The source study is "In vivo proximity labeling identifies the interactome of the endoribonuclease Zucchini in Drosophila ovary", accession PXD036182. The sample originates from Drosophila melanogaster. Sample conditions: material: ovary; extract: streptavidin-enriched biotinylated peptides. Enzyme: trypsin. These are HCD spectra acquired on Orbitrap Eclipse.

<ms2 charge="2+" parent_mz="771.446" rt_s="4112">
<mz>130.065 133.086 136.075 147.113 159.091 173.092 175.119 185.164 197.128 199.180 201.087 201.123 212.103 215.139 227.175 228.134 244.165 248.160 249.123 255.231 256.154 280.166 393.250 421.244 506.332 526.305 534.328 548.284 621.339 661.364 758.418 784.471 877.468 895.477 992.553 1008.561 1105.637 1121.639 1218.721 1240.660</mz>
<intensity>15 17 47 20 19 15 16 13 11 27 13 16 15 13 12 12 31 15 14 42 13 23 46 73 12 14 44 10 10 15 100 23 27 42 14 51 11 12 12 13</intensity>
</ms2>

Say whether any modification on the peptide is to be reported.
Yes. What should be reported: cyclisation to pyroglutamate on the N-terminus.

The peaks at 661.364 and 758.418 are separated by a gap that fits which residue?
The gap is 97.054, which matches proline (P), residue mass 97.053.

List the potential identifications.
{"[Gln->pyro-Glu]-QPVLLLHPLGGWTK": 0.99}

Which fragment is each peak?
147.113	y1
159.091	imm(W)
197.128	internal PV
199.180	internal LL-CO
227.175	internal LL
228.134	internal LGG
248.160	y2
280.166	a3
393.250	a4
421.244	b4
506.332	a5
534.328	b5
548.284	y5
661.364	y6
758.418	y7
784.471	b7
877.468	y8-H2O
895.477	y8
1008.561	y9
1121.639	y10

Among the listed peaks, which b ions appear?
b4, b5 and b7.

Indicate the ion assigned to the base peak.
mz=758.418; ion=y7; description=the last 7 residues (PLGGWTK), charge 1+